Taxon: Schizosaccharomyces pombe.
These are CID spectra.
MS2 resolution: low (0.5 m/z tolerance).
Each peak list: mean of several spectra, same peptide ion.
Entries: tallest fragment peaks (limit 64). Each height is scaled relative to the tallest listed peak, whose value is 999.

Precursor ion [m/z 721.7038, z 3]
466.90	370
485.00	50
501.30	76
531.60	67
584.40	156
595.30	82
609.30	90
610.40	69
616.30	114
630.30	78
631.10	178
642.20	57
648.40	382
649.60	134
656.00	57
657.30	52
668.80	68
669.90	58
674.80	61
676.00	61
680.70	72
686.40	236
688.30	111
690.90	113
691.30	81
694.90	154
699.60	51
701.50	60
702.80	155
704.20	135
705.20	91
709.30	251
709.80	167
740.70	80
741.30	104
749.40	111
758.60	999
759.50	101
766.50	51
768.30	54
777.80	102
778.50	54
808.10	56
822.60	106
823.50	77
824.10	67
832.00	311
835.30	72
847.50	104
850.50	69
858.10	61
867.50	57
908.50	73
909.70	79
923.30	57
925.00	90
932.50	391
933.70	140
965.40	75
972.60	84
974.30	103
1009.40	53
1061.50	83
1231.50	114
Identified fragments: 609.30 = y5; 932.50 = y8; 466.90 = y8^2; 1061.50 = y9; 595.30 = y10^2; 758.60 = y14^2; 832.00 = y15^2; 867.50 = y16^2; 501.30 = b5; 648.40 = b6; 974.30 = b10; 1231.50 = b12; 616.30 = b12^2; 777.80 = b15^2; 965.40 = b18^2; 749.40 = y14-18^2; 630.30 = b6-18; 688.30 = b7-17; 631.10 = y11^2 or b6-17; 649.60 = b6 13C
Possible sequences:
- LSDNAFGPTAQEPLIDFLSK (0.99)
Mods: none; Monoisotopic mass: 2162.0895 Da; Explained intensity: 50%; Protein: Ran GTPase-activating protein 1 (rna1, P41391); Position in protein: 101-120; Organism: Schizosaccharomyces pombe; Order not fixed by the main ion series: L1-N4, G7-A10, P13-I15, D16-L18, S19-K20